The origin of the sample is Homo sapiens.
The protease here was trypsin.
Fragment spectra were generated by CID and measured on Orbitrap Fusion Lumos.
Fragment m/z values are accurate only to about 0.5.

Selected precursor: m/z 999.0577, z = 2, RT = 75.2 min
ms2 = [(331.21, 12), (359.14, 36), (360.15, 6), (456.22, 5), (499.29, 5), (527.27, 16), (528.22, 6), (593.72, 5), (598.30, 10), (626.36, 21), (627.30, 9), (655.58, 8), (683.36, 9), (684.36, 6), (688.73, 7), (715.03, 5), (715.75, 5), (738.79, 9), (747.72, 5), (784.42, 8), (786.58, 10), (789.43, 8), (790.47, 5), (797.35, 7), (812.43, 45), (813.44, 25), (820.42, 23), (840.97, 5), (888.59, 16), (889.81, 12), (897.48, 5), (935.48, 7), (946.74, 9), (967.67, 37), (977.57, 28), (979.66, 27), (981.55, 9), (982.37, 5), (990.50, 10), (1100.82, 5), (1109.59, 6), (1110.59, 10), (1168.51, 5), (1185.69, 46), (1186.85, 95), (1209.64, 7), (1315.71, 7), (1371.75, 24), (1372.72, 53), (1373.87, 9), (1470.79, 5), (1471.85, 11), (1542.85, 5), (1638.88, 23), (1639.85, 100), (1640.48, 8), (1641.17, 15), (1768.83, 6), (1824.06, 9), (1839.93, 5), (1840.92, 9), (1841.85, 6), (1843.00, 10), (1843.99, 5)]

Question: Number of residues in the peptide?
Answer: 17 residues.

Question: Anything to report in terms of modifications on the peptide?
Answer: Yes. Present: a TMT 6/10/11-plex tag on the N-terminus.

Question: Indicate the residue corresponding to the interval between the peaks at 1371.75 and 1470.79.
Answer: Observed 99.04, residue mass 99.07, matched to valine (V).

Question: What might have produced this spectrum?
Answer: [TMT6plex]-EPAVGEPAEVTTTVLVR
Assignment confidence: 99%

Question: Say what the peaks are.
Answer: 331.21 = a1; 359.14 = b1; 360.15 = b1 M+1; 456.22 = b2; 499.29 = a3; 527.27 = b3; 528.22 = b3 M+1; 598.30 = a4; 626.36 = b4; 627.30 = b4 M+1; 683.36 = b5; 784.42 = a6; 789.43 = y7; 790.47 = y7 M+1; 812.43 = b6; 813.44 = b6 M+1; 820.42 = y16^2; 888.59 = y8; 1109.59 = b9; 1185.69 = y11; 1371.75 = y13; 1470.79 = y14; 1638.88 = y16

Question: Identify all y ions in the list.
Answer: y7, y8, y11, y13, y14 and y16.

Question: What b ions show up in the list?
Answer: b1, b2, b3, b4, b5, b6 and b9.

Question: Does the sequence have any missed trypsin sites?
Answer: No.